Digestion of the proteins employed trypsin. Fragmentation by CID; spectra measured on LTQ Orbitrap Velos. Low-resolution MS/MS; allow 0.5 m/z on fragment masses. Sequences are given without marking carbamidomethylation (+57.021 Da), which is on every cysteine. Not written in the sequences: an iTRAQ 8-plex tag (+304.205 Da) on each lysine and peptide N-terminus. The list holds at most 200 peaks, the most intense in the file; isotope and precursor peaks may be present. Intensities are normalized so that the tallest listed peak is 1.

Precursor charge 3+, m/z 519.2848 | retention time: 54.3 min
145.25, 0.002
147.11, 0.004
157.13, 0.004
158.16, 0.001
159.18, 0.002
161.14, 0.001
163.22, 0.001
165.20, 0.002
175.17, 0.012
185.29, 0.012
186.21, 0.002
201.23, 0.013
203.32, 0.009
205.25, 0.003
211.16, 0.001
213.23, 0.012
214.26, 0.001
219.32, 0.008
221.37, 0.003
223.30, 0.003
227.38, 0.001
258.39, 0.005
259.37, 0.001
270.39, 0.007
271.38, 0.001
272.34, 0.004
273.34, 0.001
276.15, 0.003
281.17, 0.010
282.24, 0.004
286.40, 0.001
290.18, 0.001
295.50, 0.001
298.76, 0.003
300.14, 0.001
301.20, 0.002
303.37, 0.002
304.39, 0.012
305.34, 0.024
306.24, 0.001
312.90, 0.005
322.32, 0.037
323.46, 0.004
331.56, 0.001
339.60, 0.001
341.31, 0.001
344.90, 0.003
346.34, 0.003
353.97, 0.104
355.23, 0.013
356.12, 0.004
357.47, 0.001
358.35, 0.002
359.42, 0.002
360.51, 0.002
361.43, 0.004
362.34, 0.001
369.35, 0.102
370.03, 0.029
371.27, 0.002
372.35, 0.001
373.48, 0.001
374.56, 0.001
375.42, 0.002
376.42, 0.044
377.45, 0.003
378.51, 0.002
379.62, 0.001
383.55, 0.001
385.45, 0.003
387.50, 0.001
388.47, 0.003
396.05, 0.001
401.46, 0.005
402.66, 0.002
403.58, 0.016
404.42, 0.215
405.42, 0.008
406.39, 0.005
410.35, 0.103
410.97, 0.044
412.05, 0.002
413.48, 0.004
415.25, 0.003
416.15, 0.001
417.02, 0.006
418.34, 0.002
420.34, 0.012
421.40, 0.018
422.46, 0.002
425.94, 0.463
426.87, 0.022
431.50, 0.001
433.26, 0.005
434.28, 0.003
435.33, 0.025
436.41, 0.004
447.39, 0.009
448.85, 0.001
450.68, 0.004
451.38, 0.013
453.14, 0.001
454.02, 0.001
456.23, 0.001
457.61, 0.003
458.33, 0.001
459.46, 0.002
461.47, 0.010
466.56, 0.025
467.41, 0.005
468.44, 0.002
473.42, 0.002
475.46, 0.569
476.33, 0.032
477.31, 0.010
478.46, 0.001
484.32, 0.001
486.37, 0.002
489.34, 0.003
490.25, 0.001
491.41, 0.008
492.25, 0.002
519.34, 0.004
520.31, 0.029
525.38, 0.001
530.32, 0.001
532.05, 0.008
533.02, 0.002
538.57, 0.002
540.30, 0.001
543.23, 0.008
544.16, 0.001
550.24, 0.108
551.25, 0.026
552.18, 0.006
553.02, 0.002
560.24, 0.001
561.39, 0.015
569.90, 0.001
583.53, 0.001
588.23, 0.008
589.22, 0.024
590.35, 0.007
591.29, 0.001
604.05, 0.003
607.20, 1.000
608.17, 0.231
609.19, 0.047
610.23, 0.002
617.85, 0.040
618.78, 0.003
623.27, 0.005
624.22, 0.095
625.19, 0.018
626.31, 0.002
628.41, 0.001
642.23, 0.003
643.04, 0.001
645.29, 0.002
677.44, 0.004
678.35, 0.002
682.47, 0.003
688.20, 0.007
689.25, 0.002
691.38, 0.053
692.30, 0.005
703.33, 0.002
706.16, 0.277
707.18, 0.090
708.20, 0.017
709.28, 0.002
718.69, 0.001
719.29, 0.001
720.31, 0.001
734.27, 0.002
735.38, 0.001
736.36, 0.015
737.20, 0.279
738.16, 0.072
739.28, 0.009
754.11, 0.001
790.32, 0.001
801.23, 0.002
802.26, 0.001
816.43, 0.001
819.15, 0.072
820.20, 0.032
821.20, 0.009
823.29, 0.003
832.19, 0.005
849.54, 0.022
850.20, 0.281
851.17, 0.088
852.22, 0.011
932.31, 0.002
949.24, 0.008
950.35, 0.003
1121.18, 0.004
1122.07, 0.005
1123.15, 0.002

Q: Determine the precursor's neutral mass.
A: Result 1554.833 Da; calc: (m/z − 1.00728) × 3.

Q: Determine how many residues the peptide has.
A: The peptide has 11 residues.

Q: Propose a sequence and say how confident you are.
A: GDFILVGDLM[Oxidation]R 99%

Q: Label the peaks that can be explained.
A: 435.33 (y3+ +LM[Oxidation]R), 550.24 (y4+ +D), 607.20 (y5+ +G), 706.16 (y6+ +V), 353.97 (y6++), 819.15 (y7+ +L), 410.35 (y7++), 624.22 (b3+ +GDF), 737.20 (b4+ +I), 369.35 (b4++), 850.20 (b5+ +L), 425.94 (b5++), 475.46 (b6++ +V), 617.85 (b9++ +GDL), 691.38 (b10++ +M[Oxidation]), 436.41 (y3+ M+1), 551.25 (y4+ M+1), 608.17 (y5+ M+1), 625.19 (b3+ M+1), 707.18 (y6+ M+1), 738.16 (b4+ M+1), 820.20 (y7+ M+1), 851.17 (b5+ M+1)

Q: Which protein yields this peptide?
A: DNA damage-binding protein 1 (Ddb1, Q9ESW0, Rattus norvegicus), residues 918 to 928.

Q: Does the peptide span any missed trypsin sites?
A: Missed cleavages: none.